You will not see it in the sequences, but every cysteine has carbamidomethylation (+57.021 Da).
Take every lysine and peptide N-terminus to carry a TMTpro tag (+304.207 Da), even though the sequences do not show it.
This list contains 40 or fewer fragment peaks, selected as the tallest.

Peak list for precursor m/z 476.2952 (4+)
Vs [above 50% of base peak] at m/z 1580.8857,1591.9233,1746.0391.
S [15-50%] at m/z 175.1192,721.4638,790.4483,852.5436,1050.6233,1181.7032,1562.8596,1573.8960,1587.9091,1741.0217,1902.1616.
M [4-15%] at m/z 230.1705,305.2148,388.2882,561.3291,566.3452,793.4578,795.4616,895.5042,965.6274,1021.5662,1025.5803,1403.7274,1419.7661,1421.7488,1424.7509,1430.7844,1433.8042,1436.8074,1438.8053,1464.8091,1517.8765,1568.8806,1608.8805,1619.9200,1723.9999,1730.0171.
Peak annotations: 175.12 (y1 +R), 721.46 (y3 +NK), 1050.62 (y6 +ITD), 852.54 (b2 +KD), 965.63 (b3 +I), 1181.70 (b5 +TD), 1902.16 (parent), 305.21 (cleaved tag)
Shortlist:
1. KDITDNKR - low, 60%
2. KDISENKR - very low, 35%
The fragments do not clearly separate these candidates.

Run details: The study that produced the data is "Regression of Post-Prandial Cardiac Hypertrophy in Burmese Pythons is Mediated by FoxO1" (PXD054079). The sample is from Python bivittatus. Conditions of this sample: material: heart ventricle tissue; mixed: pooled feeding timepoints (TMT multiplex). Protease used: trypsin. For these measurements the instrument was Q Exactive HF-X. The software merged each recognised isotope cluster into one peak at charge 1.